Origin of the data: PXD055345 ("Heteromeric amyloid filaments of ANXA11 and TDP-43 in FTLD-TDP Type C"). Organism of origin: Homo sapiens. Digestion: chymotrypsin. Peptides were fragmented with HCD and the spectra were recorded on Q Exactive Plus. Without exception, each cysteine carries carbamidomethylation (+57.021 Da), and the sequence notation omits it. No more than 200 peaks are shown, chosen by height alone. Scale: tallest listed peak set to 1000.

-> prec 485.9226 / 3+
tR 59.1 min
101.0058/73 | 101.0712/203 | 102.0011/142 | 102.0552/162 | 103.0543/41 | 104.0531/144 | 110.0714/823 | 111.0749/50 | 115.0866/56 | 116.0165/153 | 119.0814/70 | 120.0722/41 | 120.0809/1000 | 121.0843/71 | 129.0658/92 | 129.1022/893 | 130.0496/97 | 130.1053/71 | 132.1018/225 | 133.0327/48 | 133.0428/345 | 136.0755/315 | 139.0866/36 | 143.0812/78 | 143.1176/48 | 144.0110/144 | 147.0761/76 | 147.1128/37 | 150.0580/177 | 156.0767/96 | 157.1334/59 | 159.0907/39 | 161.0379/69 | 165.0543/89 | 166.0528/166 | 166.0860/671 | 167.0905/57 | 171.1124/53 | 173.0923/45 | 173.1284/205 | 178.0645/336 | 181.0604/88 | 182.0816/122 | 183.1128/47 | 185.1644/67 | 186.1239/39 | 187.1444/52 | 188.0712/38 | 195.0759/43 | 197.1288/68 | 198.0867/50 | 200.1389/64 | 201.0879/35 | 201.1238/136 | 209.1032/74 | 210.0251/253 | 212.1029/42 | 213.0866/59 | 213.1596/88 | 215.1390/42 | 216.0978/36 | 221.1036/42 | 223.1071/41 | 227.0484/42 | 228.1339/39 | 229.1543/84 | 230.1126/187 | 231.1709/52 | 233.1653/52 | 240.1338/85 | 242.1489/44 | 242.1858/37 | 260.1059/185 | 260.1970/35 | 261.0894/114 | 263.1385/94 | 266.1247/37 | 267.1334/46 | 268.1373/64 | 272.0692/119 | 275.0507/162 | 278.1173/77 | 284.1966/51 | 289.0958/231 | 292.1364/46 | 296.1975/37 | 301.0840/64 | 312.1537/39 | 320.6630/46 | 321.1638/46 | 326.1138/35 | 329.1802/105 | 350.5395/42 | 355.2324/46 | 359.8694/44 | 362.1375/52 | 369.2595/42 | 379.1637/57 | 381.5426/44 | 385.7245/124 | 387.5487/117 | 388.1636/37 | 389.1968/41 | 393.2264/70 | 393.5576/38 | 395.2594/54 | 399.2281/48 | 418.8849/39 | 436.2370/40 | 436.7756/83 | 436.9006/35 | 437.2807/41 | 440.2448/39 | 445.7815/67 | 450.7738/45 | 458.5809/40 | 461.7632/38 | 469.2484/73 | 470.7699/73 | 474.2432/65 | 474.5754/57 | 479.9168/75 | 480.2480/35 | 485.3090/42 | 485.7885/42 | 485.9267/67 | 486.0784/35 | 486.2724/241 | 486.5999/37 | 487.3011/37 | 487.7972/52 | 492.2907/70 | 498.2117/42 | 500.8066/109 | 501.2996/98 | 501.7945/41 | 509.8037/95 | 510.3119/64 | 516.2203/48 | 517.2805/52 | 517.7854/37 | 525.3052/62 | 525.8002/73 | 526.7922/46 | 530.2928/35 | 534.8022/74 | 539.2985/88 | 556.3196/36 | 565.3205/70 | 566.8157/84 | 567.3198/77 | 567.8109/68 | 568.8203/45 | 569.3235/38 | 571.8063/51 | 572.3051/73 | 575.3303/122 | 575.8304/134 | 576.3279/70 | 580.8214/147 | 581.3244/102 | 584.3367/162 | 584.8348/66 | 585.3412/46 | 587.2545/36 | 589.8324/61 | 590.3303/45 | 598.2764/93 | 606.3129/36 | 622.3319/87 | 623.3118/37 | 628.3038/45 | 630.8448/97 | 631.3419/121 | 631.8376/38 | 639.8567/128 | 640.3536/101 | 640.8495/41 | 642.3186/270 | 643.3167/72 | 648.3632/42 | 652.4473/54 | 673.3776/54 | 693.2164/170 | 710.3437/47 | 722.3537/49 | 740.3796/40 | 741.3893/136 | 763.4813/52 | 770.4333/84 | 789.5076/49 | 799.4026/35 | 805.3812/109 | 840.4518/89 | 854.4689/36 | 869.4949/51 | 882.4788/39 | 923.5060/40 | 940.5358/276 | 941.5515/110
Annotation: 150.0580: y1; 278.1173: y2; 379.1637: y3; 516.2203: y4; 587.2545: y5; 799.4026: y7; 534.8022: y9²⁺; 584.3367: y10²⁺; 648.3632: y11²⁺; 289.0958: b2; 388.1636: b3; 329.1802: b5²⁺; 869.4949: b7; 940.5358: b8; 470.7699: b8²⁺; 539.2985: b9²⁺; 589.8324: b10²⁺; 260.1059: y2-H2O; 261.0894: y2-NH3; 362.1375: y3-NH3; 498.2117: y4-H2O; 469.2484: y8-H2O²⁺; 525.8002: y9-H2O²⁺; 575.3303: y10-H2O²⁺; 639.8567: y11-NH3²⁺; 272.0692: b2-NH3; 320.6630: b5-NH3²⁺; 923.5060: b8-NH3; 461.7632: b8-H2O²⁺; 530.2928: b9-H2O²⁺; 580.8214: b10-H2O²⁺; 133.0428: a1; 479.9168: p-H2O³⁺; 284.1966: internal VIA; 369.2595: internal VIR; 101.0712: imm Q; 104.0531: imm M; 110.0714: imm H; 111.0749: imm H 13C; 480.2480: p-H2O³⁺ 13C; 575.8304: y10-H2O²⁺ 13C; 576.3279: y10-H2O²⁺ 13C2; 581.3244: b10-H2O²⁺ 13C; 584.8348: y10²⁺ 13C; 585.3412: y10²⁺ 13C2; 590.3303: b10²⁺ 13C; 640.3536: y11-NH3²⁺ 13C; 640.8495: y11-NH3²⁺ 13C2
Leading candidate: CQVIRVIAHTQM [99%]
Formula: C61H106N20O17S2
Calculated monoisotopic mass: 1454.7486 Da
Mass error: -1.8 ppm
Matched intensity: 28%
Cleavages seen: 9 of 11
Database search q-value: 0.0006
From protein: Large ribosomal subunit protein uL3 (RPL3, P39023)
Protein positions: 157-168
Organism: Homo sapiens
Neutral mass: 1454.746 Da
Specificity: one end was not made by the enzyme